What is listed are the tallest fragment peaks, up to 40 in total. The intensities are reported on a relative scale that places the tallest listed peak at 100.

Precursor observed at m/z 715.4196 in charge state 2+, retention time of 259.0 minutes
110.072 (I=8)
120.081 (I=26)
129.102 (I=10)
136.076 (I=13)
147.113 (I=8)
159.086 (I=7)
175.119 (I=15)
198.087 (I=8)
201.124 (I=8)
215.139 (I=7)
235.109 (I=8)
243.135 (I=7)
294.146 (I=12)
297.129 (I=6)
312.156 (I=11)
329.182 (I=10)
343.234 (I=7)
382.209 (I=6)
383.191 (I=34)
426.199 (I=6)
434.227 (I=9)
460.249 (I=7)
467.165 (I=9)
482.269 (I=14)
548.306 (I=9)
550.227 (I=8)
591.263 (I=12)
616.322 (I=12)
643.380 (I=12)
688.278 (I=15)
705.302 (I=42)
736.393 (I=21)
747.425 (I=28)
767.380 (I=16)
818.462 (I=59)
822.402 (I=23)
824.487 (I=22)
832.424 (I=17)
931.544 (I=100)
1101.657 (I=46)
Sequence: QSIAVLASLIESAK (confidence 0.90)
Formula: C63H112N16O21
Precursor mass error: +4.1 ppm
From protein: SAC3/GANP family protein (BN1205_009440, V5B154)
Species: Toxoplasma gondii
Measured neutral mass: 1428.825 Da
Residues whose order the peaks leave open: Q1-I3, A4-V5, S8-I10, E11-A13
Fragment matches:
y1-H2O: 129.10
y1: 147.11
b2-H2O: 198.09
y2-NH3: 201.12
IE-CO internal: 215.14
IE internal: 243.14
b3-NH3: 312.16
b3: 329.18
b4-H2O: 382.21
b4-NH3: 383.19
y4: 434.23
y7: 747.43
y8: 818.46
y9: 931.54
y11: 1101.66

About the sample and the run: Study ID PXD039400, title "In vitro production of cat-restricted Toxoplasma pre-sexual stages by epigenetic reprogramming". The study covers Homo sapiens and Toxoplasma gondii RH. Recorded for this sample: strain: RH AP2XII-1 mAID / AP2XI-2 mAID; material: infected human foreskin fibroblast cells; genotype: AP2XII-1 and AP2XI-2 conditional double knockdown (auxin-inducible degron); treatment: indole-3-acetic acid (AP2 depletion); time: 48 h; medium: DMEM with 10% fetal bovine serum. The enzyme used for digestion was trypsin. MS instrument: Q Exactive HF.